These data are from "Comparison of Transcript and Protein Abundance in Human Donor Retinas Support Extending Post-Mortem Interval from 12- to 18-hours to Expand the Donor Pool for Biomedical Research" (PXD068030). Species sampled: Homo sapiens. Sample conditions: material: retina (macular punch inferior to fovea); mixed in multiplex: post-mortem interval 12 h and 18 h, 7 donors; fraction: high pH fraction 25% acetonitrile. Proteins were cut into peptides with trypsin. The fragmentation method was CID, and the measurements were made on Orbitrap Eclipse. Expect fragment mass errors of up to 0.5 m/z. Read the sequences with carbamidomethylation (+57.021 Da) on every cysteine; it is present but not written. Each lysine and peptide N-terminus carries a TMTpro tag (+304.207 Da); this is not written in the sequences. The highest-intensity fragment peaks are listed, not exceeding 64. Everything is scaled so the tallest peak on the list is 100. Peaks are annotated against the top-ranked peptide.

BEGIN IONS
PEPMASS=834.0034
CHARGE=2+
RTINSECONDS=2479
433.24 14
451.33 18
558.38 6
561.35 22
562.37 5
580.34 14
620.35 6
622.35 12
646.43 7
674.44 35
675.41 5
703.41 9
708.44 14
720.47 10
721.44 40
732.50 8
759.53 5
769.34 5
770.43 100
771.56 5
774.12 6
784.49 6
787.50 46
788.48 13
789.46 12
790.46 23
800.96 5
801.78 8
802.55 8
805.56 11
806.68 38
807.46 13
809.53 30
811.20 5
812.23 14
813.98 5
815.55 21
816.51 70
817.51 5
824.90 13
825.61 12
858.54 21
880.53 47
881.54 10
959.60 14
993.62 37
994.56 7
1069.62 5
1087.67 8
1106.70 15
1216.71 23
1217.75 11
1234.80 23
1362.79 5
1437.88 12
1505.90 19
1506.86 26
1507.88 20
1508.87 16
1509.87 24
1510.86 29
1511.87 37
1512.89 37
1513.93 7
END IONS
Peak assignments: 433.24 = b1, 451.33 = y1, 561.35 = b2, 580.34 = y2, 646.43 = a3, 674.44 = b3, 675.41 = b3 isotope, 708.44 = y3, 759.53 = a4, 787.50 = b4, 788.48 = b4 isotope, 809.53 = y4, 824.90 = parent-H2O++, 858.54 = b5, 880.53 = y5, 881.54 = y5 isotope, 959.60 = b6, 993.62 = y6, 994.56 = y6 isotope, 1069.62 = b7-H2O, 1087.67 = b7, 1106.70 = y7, 1216.71 = b8, 1234.80 = y8
Proposed peptide: QQIIATQEK, probability 0.99
Calculated monoisotopic mass: 1665.9911 Da; Matched intensity: 39%; Cleavages seen: 8 of 8; Source protein: Rootletin (CROCC, Q5TZA2); Location: 953-961